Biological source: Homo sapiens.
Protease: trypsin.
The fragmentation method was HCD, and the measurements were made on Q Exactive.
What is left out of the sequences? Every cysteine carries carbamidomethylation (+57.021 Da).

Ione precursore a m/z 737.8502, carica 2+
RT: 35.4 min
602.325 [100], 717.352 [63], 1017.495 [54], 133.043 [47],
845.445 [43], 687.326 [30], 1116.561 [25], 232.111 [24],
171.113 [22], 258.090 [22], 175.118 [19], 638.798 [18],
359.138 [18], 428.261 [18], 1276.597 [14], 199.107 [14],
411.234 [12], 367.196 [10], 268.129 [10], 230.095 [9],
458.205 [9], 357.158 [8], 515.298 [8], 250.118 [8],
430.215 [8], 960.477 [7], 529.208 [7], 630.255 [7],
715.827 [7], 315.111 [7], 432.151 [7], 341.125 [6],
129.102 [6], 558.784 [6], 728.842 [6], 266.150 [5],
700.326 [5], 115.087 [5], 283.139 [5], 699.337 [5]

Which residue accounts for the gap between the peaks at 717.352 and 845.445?
Spacing 128.093 -> lysine (K), residue mass 128.095.

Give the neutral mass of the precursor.
With 1.00728 as the proton mass, (m/z − 1.00728) × 2 = 1473.686 Da.

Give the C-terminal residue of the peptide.
Arginine, R.

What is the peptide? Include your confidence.
TPCVGDKDSSPGVR
Match probability: 99%
Could also be: -

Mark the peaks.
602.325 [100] y6, 717.352 [63] y7, 1017.495 [54] y10, 133.043 [47] Imm-C(cam),
845.445 [43] y8, 687.326 [30] y13^2+, 1116.561 [25] y11, 232.111 [24] ?,
171.113 [22] a2, 258.090 [22] int(PC), 175.118 [19] y1, 638.798 [18] y12^2+,
359.138 [18] b3, 428.261 [18] y4, 1276.597 [14] y12, 199.107 [14] b2,
411.234 [12] y4-NH3, 367.196 [10] ?, 268.129 [10] ?, 230.095 [9] int(PC-CO),
458.205 [9] b4, 357.158 [8] int(PCV), 515.298 [8] y5, 250.118 [8] ?,
430.215 [8] a4, 960.477 [7] y9, 529.208 [7] int(PCVGD), 630.255 [7] b6,
715.827 [7] ?, 315.111 [7] ?, 432.151 [7] int(CVGD), 341.125 [6] b3-H2O,
129.102 [6] ?, 558.784 [6] y11^2+, 728.842 [6] p-H2O^2+, 266.150 [5] ?,
700.326 [5] y7-NH3, 115.087 [5] ?, 283.139 [5] ?, 699.337 [5] y7-H2O

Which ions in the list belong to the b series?
b2, b3, b4 and b6.